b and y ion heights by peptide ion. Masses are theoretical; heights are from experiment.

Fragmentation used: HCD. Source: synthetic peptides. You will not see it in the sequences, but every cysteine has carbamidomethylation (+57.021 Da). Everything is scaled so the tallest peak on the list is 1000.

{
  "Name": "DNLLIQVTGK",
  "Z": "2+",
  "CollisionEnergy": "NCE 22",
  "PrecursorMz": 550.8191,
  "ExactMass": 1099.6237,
  "mass": [147.113, 204.134, 230.077, 305.182, 323.200, 343.161, 379.742, 404.250, 436.284, 456.245, 493.306, 532.309, 569.329, 645.393, 697.388, 758.477, 796.456, 871.561, 897.504, 954.525],
  "relInt": [16, 114, 776, 143, 5, 775, 11, 110, 86, 356, 12, 402, 99, 1000, 17, 656, 27, 188, 22, 1],
  "ann": ["y1", "y2", "b2", "y3", "y6²⁺", "b3", "y7²⁺", "y4", "y8²⁺", "b4", "y9²⁺", "y5", "b5", "y6", "b6", "y7", "b7", "y8", "b8", "b9"]
}

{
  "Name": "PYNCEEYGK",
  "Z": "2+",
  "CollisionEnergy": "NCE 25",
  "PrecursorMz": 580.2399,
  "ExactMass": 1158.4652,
  "mass": [147.113, 204.134, 261.123, 367.198, 375.166, 450.182, 496.240, 531.714, 535.197, 625.283, 664.240, 785.313, 793.282, 899.356, 956.345, 1013.367, 1062.420],
  "relInt": [28, 157, 333, 174, 111, 21, 57, 69, 19, 70, 56, 144, 104, 1000, 61, 14, 498],
  "ann": ["y1", "y2", "b2", "y3", "b3", "y7²⁺", "y4", "y8²⁺", "b4", "y5", "b5", "y6", "b6", "y7", "b7", "b8", "y8"]
}

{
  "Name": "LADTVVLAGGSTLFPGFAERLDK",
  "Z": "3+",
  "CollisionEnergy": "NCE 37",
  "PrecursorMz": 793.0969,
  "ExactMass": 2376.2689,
  "mass": [147.113, 185.128, 262.140, 300.155, 375.224, 401.203, 439.740, 468.251, 500.271, 516.777, 531.325, 590.311, 599.340, 660.367, 697.377, 712.424, 731.405, 783.461, 797.915, 833.433, 878.473, 889.975, 935.495, 939.510, 1032.547, 1179.616, 1292.700, 1393.747, 1480.779, 1537.801, 1594.822, 1665.859, 1778.944],
  "relInt": [42, 263, 20, 198, 10, 171, 7, 50, 137, 163, 77, 48, 67, 35, 9, 16, 82, 11, 21, 29, 42, 13, 128, 11, 1000, 295, 82, 53, 24, 42, 74, 57, 18],
  "ann": ["y1", "b2", "y2", "b3", "y3", "b4", "y7²⁺", "y8²⁺", "b5", "y9²⁺", "y4", "y10²⁺", "b6", "y5", "y12²⁺", "b7", "y6", "b8", "y15²⁺", "y16²⁺", "y7", "y17²⁺", "y8", "y18²⁺", "y9", "y10", "y11", "y12", "y13", "y14", "y15", "y16", "y17"]
}

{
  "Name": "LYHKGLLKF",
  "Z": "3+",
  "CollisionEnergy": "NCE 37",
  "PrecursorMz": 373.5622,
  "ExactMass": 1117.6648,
  "mass": [166.086, 277.155, 294.181, 407.265, 414.214, 421.766, 542.309, 577.371, 599.330, 705.466, 712.414, 842.525],
  "relInt": [1000, 278, 661, 157, 142, 117, 44, 126, 440, 263, 252, 65],
  "ann": ["y1", "b2", "y2", "y3", "b3", "y7²⁺", "b4", "y5", "b5", "y6", "b6", "y7"]
}

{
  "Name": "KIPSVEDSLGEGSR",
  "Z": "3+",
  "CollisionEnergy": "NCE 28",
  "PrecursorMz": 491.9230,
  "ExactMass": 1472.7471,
  "mass": [175.119, 242.186, 253.122, 262.151, 309.664, 319.172, 327.695, 339.239, 385.208, 426.271, 428.724, 448.215, 475.215, 485.266, 505.237, 513.777, 525.340, 616.791, 618.321, 654.382, 705.353, 769.409, 820.380, 856.441, 949.422, 969.525, 1026.547, 1048.491, 1135.523],
  "relInt": [21, 59, 14, 11, 37, 194, 6, 5, 13, 23, 48, 107, 3, 4, 1000, 4, 57, 57, 110, 38, 66, 73, 75, 251, 15, 23, 17, 4, 10],
  "ann": ["y1", "b2", "y5²⁺", "y2", "y6²⁺", "y3", "b6²⁺", "b3", "b7²⁺", "b4", "b8²⁺", "y4", "y9²⁺", "b9²⁺", "y5", "b10²⁺", "b5", "y12²⁺", "y6", "b6", "y7", "b7", "y8", "b8", "y9", "b9", "b10", "y10", "y11"]
}

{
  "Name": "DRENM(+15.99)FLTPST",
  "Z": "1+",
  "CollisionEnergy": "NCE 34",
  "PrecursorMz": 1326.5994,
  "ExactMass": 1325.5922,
  "mass": [272.135, 304.150, 401.178, 405.198, 515.221, 662.256, 809.325, 922.409, 1023.456, 1207.541, 1211.573],
  "relInt": [422, 837, 745, 514, 560, 212, 103, 116, 186, 173, 1000],
  "ann": ["b2", "y3", "b3", "y4", "b4", "b5", "b6", "b7", "b8", "b10", "y10"]
}

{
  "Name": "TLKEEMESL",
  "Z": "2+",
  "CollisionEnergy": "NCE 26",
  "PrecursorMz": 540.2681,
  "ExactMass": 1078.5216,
  "mass": [132.102, 215.139, 219.134, 343.234, 348.177, 366.683, 431.205, 472.277, 474.721, 479.217, 601.319, 732.360, 861.402, 865.397, 948.434, 978.481],
  "relInt": [455, 208, 1000, 22, 50, 25, 141, 71, 147, 31, 166, 279, 654, 540, 347, 30],
  "ann": ["y1", "b2", "y2", "b3", "y3", "b6²⁺", "b7²⁺", "b4", "b8²⁺", "y4", "b5", "b6", "b7", "y7", "b8", "y8"]
}

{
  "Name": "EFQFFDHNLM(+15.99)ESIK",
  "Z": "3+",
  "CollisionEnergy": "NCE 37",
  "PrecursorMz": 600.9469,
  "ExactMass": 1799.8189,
  "mass": [147.113, 260.197, 277.118, 312.157, 347.229, 405.177, 476.271, 494.250, 551.763, 623.307, 625.298, 698.832, 736.391, 850.434, 987.493, 1102.520],
  "relInt": [1000, 310, 74, 39, 436, 44, 176, 468, 195, 202, 205, 187, 208, 318, 113, 96],
  "ann": ["y1", "y2", "b2", "y5²⁺", "y3", "b3", "y4", "y8²⁺", "y9²⁺", "y5", "y10²⁺", "y11²⁺", "y6", "y7", "y8", "y9"]
}

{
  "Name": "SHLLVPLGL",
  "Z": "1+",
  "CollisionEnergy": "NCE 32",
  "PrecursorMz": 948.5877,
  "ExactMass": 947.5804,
  "mass": [225.098, 302.207, 338.182, 399.260, 451.266, 498.329, 550.335, 647.388, 760.472, 817.493],
  "relInt": [369, 16, 843, 183, 1000, 67, 530, 19, 17, 9],
  "ann": ["b2", "y3", "b3", "y4", "b4", "y5", "b5", "b6", "b7", "b8"]
}

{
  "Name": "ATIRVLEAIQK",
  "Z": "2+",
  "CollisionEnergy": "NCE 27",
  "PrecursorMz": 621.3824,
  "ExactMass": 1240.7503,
  "mass": [147.113, 173.092, 275.171, 388.255, 392.240, 427.758, 442.277, 459.293, 484.300, 535.340, 541.346, 548.330, 588.335, 654.430, 701.419, 783.472, 800.488, 854.509, 967.594, 1095.652],
  "relInt": [337, 27, 322, 74, 44, 168, 33, 171, 33, 29, 25, 21, 43, 84, 20, 361, 34, 591, 1000, 546],
  "ann": ["y1", "b2", "y2", "y3", "b7²⁺", "b8²⁺", "b4", "y4", "b9²⁺", "y9²⁺", "b5", "b10²⁺", "y5", "b6", "y6", "b7", "y7", "b8", "b9", "b10"]
}

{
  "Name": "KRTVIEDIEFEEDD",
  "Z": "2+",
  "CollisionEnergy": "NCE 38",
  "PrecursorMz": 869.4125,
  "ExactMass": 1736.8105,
  "mass": [134.045, 249.072, 285.203, 378.114, 386.251, 421.740, 478.282, 485.319, 542.803, 598.404, 727.446, 842.473, 955.557, 1084.600, 1231.668, 1360.711],
  "relInt": [299, 234, 66, 59, 53, 259, 90, 88, 100, 147, 187, 1000, 144, 646, 86, 119],
  "ann": ["y1", "y2", "b2", "y3", "b3", "b7²⁺", "b8²⁺", "b4", "b9²⁺", "b5", "b6", "b7", "b8", "b9", "b10", "b11"]
}

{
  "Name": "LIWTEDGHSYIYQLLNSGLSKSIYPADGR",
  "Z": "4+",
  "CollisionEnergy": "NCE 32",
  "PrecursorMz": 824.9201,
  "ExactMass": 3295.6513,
  "mass": [175.119, 227.175, 232.140, 339.664, 347.167, 418.204, 503.769, 514.302, 515.257, 547.285, 601.777, 632.338, 658.320, 675.854, 678.321, 732.876, 789.418, 791.405, 845.960, 878.437, 909.989, 991.521, 1006.532, 1093.564, 1202.548, 1263.669, 1315.632, 1350.701, 1464.744, 1478.695, 1606.754],
  "relInt": [235, 875, 1000, 33, 64, 85, 52, 36, 843, 52, 34, 95, 32, 93, 529, 176, 247, 230, 124, 523, 48, 77, 146, 226, 50, 88, 78, 109, 113, 47, 47],
  "ann": ["y1", "b2", "y2", "y6²⁺", "y3", "y4", "y9²⁺", "b4", "y5", "y10²⁺", "b10²⁺", "y12²⁺", "b11²⁺", "y13²⁺", "y6", "y14²⁺", "y15²⁺", "y7", "y16²⁺", "y8", "y17²⁺", "y18²⁺", "y9", "y10", "b10", "y12", "b11", "y13", "y14", "b12", "b13"]
}